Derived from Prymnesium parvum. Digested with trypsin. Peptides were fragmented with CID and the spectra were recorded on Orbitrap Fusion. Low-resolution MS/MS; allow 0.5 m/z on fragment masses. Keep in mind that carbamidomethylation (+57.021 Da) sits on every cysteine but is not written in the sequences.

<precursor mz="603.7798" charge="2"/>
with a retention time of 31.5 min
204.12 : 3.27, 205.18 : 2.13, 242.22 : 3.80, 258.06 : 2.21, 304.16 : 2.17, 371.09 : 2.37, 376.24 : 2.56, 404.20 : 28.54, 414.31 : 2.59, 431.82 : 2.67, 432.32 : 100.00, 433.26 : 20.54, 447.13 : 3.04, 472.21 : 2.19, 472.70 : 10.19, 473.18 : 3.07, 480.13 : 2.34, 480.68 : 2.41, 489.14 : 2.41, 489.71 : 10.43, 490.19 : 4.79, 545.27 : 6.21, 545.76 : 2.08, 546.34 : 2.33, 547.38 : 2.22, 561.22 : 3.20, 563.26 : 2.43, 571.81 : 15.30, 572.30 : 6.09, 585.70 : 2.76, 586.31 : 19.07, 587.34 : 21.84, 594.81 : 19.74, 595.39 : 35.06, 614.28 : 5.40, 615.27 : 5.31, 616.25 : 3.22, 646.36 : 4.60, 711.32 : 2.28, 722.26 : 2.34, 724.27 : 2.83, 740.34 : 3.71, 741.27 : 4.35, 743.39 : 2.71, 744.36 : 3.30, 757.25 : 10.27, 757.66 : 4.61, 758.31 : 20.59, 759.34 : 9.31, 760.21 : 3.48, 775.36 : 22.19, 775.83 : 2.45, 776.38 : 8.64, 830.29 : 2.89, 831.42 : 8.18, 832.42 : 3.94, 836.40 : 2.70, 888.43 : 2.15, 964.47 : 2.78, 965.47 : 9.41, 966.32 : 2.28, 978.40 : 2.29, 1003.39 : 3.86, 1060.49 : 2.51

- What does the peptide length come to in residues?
  11 residues in total.

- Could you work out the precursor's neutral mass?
  Computed: 1205.545 Da. Method: (m/z − 1.00728) × 2.

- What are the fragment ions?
  432.32 [y4] | 775.36 [b7] | 758.31 [b7-17] | 433.26 [y4 isotope] | 594.81 [precursor-18(2+)] | 757.25 [b7-18] | 759.34 [b7-17 isotope] | 545.27 [y5] | 646.36 [y6] | 1003.39 [b9] | 204.12 [y2] | 561.22 [b5] | 447.13 [b4] | 743.39 [y7-17] | 414.31 [y4-18] | 1060.49 [b10] | 888.43 [y8]

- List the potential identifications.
  M(+15.99)GNQNTLPMGK 0.99

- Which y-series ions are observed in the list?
  y2, y4, y5, y6 and y8.